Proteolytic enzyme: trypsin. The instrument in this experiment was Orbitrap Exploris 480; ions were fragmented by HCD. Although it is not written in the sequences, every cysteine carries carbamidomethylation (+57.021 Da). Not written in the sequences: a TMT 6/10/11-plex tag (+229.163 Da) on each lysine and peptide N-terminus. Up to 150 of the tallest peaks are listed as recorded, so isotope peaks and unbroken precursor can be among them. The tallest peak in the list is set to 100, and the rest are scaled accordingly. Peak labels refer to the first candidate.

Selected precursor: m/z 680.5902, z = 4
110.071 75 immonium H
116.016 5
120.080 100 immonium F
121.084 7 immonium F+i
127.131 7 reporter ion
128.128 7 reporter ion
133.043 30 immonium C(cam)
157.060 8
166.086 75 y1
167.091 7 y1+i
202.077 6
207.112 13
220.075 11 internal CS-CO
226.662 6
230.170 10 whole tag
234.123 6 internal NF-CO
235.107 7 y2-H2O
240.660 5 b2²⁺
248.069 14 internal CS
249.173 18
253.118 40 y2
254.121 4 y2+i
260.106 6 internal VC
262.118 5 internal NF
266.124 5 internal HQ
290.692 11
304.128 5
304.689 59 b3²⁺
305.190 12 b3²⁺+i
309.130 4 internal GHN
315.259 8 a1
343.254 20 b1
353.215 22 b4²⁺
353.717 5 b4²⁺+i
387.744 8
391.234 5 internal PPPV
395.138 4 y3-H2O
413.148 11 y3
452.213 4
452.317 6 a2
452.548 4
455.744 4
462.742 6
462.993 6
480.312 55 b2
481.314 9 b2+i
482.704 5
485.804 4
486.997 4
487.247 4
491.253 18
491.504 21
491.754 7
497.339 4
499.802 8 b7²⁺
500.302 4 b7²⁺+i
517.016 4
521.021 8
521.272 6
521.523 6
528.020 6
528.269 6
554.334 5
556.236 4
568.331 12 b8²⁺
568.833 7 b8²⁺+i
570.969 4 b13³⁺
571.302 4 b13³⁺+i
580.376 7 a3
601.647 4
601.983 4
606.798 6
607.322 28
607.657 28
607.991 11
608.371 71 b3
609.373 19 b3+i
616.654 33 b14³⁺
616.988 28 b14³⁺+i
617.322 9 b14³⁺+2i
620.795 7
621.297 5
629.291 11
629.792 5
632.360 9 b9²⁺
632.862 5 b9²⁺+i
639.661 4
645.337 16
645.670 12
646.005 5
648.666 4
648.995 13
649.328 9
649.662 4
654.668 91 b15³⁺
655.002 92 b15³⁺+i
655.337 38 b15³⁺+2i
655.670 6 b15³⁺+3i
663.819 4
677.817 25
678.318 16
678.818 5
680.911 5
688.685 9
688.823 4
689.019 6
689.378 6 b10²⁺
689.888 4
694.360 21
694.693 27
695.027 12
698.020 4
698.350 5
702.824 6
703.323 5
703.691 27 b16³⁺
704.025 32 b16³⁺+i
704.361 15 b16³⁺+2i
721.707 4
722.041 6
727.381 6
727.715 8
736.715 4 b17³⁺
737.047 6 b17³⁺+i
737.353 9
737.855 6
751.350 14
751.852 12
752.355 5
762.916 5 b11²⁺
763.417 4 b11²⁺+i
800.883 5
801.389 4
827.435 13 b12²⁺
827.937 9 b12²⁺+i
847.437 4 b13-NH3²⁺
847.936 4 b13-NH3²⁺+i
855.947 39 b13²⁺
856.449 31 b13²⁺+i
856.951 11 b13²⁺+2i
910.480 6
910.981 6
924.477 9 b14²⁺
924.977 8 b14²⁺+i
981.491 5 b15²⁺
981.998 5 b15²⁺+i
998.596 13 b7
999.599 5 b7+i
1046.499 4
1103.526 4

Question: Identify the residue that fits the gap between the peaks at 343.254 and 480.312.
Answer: Subtraction gives 137.058, which matches the residue mass of histidine (H) (137.059).

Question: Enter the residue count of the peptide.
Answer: The peptide is 21 residues long.

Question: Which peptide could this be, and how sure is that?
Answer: IHQPPPVHQNFEGHNFVVCSF
Estimated probability: 99%

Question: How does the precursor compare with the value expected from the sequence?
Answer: Calculated m/z 680.5905 implies an error of -0.4 ppm.

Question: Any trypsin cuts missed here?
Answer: No missed sites.